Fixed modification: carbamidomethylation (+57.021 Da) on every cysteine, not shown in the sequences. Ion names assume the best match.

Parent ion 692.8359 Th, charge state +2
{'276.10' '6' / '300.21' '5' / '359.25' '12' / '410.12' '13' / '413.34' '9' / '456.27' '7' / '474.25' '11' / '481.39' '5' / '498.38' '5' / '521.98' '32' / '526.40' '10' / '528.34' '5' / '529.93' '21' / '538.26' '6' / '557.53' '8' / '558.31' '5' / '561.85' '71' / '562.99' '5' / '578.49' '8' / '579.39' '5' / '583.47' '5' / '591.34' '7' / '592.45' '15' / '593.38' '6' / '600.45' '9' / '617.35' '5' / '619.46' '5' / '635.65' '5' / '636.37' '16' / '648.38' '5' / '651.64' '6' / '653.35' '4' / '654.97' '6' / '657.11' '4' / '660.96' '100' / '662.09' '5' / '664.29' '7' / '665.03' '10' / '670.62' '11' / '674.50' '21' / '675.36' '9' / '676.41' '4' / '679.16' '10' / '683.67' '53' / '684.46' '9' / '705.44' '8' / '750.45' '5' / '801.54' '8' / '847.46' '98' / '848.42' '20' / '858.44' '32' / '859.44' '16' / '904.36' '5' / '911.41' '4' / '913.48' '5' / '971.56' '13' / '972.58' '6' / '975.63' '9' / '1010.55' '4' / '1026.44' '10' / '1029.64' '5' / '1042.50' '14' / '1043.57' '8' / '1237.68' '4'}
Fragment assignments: 359.25 [y3 +ALR], 474.25 [y4 +D], 750.45 [y6 +FE], 847.46 [y7 +P], 975.63 [y8 +K], 561.85 [y9²⁺ +M(ox)], 1237.68 [y10 +D], 619.46 [y10²⁺], 410.12 [b3 +FDM(ox)], 538.26 [b4 +K], 911.41 [b7 +PFE], 1026.44 [b8 +D], 456.27 [y4-H2O], 617.35 [b5-H2O], 683.67 [prec-H2O²⁺], 848.42 [y7 iso1]
Suggested sequence: FDM(ox)KPFEDALR (near certain)
Elemental formula: C62H93N15O19S
Theoretical neutral mass: 1383.6493 Da
Error: +5.7 ppm
Intensity explained: 39%
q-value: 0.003
Neutral mass: 1383.657 Da
Peptide ends: one end was not made by the enzyme
Order not fixed by the main ion series: F6-E7, A9-R11

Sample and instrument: Experimental condition: run type: standard; material: synthetic tryptic peptide pool. Recorded with CID fragmentation (instrument: Orbitrap Fusion ETD). Fragment tolerance: 0.5 m/z. Origin: chemical peptide synthesis.